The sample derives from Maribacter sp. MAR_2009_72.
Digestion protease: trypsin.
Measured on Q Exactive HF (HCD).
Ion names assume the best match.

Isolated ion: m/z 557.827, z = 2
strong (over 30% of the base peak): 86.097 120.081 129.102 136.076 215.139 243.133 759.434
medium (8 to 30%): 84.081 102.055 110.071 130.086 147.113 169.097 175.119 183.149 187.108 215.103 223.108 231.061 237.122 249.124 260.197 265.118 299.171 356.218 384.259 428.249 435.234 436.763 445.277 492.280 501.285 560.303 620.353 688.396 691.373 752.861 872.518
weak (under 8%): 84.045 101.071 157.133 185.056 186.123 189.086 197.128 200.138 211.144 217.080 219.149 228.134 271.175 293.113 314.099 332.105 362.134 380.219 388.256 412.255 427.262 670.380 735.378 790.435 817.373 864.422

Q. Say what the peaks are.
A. {"147.113": "y1", "260.197": "y2", "445.277": "y4", "560.303": "y5", "688.396": "y6", "759.434": "y7", "380.219": "y7++", "872.518": "y8", "436.763": "y8++", "501.285": "y9++", "243.133": "b2", "356.218": "b3", "670.380": "b6", "129.102": "y1-H2O", "130.086": "y1-NH3", "428.249": "y4-NH3", "492.280": "y9-H2O++", "215.139": "a2", "200.138": "internal AK", "299.171": "internal QGI", "84.045": "imm E-H2O", "84.081": "imm K-NH3", "86.097": "imm L/I", "101.071": "imm Q", "102.055": "imm E"}

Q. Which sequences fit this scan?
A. LEIAKDQGIK
Reliability: 0.99